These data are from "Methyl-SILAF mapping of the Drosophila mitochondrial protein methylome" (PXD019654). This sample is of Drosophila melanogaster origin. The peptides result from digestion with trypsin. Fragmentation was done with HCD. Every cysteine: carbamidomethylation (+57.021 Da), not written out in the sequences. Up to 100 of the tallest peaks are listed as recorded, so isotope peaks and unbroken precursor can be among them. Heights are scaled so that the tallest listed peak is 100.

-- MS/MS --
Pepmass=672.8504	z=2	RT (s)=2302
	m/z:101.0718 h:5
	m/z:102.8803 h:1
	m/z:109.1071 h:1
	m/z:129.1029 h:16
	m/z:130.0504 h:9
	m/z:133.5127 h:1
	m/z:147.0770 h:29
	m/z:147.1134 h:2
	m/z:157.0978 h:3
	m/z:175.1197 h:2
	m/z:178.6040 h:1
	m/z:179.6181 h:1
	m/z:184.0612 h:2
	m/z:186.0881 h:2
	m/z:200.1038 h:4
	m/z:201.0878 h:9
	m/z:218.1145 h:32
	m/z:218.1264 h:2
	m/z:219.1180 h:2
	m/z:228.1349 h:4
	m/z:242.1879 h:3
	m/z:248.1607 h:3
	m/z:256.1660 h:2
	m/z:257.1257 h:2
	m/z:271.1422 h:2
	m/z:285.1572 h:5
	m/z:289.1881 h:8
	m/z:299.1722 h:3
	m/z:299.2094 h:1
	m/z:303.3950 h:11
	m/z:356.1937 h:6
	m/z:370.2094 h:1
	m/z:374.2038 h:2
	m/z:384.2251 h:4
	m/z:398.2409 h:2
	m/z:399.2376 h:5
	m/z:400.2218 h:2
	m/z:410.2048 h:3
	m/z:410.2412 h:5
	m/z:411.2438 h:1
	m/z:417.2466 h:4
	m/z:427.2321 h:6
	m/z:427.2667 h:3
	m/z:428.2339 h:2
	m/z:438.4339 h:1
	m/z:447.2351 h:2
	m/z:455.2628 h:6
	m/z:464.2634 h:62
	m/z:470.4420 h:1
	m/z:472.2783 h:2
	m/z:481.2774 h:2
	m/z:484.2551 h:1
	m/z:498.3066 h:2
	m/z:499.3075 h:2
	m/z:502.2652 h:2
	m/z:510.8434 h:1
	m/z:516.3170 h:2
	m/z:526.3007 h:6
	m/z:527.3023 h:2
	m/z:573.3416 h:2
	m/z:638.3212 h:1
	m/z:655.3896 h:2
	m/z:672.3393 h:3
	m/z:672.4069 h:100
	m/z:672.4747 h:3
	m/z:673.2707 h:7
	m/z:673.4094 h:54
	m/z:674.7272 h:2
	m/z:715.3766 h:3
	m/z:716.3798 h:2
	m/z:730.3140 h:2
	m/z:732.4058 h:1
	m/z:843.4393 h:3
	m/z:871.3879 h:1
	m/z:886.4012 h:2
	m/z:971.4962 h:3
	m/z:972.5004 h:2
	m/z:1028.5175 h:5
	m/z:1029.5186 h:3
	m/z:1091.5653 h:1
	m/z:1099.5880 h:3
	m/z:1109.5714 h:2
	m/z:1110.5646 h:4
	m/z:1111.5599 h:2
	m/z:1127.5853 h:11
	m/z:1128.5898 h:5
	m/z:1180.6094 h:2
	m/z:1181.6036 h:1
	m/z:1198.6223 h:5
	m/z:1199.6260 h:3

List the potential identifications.
LKGSGSGQQQGVAQ (98%)

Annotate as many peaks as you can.
y2 = 218.11 | y1 = 147.08 | b12 = 1127.59 | y2-NH3 = 201.09 | y1-NH3 = 130.05 | y4-H2O = 356.19 | b12 iso1 = 1128.59 | b11 = 1028.52 | b13 = 1198.62 | immonium Q = 101.07 | b7-H2O++ = 285.16 | y2-H2O = 200.10 | internal GVA = 228.13 | b12-NH3 = 1110.56 | b11 iso1 = 1029.52 | b9 = 843.44 | b8 = 715.38 | a12 = 1099.59 | b2 = 242.19 | y3-H2O = 299.17 | b13 iso1 = 1199.63 | b10 = 971.50 | b12-H2O = 1109.57 | b12-NH3 iso1 = 1111.56 | y4 = 374.20 | y2 iso1 = 219.12 | b8 iso1 = 716.38 | b10 iso1 = 972.50 | b13-H2O = 1180.61 | y5 = 502.27 | b13-H2O iso1 = 1181.60 | b3 = 299.21

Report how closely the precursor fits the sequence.
Referenced to the computed m/z of 672.8469, the error is +5.1 ppm.

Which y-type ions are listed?
y1, y2, y4 and y5.

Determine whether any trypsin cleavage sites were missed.
The number of missed sites is 1: after K2.